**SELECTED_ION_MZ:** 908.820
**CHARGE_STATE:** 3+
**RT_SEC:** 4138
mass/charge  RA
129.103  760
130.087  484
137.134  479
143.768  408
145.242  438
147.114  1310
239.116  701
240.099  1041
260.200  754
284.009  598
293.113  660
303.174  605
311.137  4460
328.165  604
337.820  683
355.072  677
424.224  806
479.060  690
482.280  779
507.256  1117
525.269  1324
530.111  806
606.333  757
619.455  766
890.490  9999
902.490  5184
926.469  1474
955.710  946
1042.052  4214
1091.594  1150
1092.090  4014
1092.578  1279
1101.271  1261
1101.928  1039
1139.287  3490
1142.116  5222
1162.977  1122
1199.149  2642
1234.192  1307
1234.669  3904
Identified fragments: [(147.11, "y1"), (260.20, "y2"), (890.49, "y15++"), (1042.05, "y18++"), (1091.59, "y19++"), (1142.12, "y20++"), (1234.19, "y22++"), (328.17, "b3"), (129.10, "y1-H2O"), (130.09, "y1-NH3"), (239.12, "b2-H2O"), (240.10, "b2-NH3"), (311.14, "b3-NH3"), (424.22, "b4-NH3"), (525.27, "b5-NH3"), (926.47, "b9-H2O"), (902.49, "parent-H2O+++"), (1092.09, "y19++ isotope")]
Rank 1: QQALTVSTDPEHRFELALQLGELK via the M+1 peak [probable]
PTMs: none
Calculated monoisotopic mass: 2722.4290 Da
Source protein: Coatomer subunit beta' (COPB2, P35606)
Taxon: Homo sapiens
Neutral mass: 2723.438 Da (M+1 peak)
Residues whose order the peaks leave open: S7-D9, P10-E22

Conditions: Source species: Homo sapiens. Protein cleavage by trypsin. Ions fragmented via HCD.